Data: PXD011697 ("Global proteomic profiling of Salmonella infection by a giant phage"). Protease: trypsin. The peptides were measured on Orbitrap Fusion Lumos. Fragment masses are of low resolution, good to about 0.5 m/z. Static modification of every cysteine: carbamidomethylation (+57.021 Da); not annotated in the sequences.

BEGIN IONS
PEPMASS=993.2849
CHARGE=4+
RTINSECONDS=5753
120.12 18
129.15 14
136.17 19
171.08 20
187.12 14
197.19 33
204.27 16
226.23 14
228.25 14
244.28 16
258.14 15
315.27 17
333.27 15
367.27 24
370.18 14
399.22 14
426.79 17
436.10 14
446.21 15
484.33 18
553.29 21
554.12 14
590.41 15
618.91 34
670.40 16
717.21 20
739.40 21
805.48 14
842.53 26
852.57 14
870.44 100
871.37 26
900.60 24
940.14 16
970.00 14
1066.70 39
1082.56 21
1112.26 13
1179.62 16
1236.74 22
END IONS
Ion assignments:
y2: 244.28
y21²⁺: 1112.26
b6: 670.40
b8: 870.44
b8²⁺: 436.10
b9²⁺: 484.33
b10: 1066.70
b12: 1236.74
b12²⁺: 618.91
y2-H2O: 226.23
y8-NH3: 805.48
b8-H2O: 852.57
a2: 228.25
a8: 842.53
a1 or y1-H2O: 129.15
b11²⁺ or y6-H2O: 590.41
b7-H2O or b15²⁺: 739.40
Imm-F: 120.12
b8 iso1: 871.37
Interpretation: RVTEALSIPVIGIGAGNVTDGQILVM(+15.99)HDAFGITGGHIPK
Estimated probability: 60%
Lower-ranked matches: other - 40%